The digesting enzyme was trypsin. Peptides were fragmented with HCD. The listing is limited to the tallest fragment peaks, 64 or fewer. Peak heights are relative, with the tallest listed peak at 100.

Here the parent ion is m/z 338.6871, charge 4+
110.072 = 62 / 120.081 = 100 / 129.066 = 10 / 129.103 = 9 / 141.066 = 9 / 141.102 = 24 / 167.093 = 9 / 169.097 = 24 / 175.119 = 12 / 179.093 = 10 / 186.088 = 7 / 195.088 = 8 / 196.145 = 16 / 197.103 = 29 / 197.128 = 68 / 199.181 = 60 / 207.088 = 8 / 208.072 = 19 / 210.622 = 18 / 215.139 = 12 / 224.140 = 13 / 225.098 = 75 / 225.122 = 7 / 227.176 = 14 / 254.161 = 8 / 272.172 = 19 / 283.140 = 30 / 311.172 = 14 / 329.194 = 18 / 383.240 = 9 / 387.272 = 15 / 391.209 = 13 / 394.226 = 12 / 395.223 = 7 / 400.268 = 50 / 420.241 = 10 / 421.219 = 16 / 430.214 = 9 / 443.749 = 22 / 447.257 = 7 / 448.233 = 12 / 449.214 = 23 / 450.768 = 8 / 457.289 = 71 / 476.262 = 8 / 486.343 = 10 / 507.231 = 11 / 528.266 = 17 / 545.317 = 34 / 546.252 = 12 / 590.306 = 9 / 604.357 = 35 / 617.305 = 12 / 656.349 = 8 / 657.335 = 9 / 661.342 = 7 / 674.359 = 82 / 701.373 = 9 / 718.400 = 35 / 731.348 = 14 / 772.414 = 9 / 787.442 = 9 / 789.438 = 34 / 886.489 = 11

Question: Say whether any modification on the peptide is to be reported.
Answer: Modifications to report: none.

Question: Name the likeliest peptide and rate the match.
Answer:
1. QLSHPANFGPRK [very high, 99%]

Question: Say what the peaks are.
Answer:
400.268,y3
457.289,y4
604.357,y5
718.400,y6
789.438,y7
395.223,y7++
886.489,y8
443.749,y8++
129.103,y1-H2O
383.240,y3-NH3
701.373,y6-NH3
772.414,y7-NH3
224.140,b2-H2O
225.122,b2-NH3
311.172,b3-H2O
449.214,b4-NH3
617.305,b6-NH3
731.348,b7-NH3
141.102,int PA-CO
169.097,int PA
186.088,int AN
197.103,int SH-CO
207.088,int SH-H2O
225.098,int SH
254.161,int PR
283.140,int PAN
110.072,immonium H
120.081,immonium F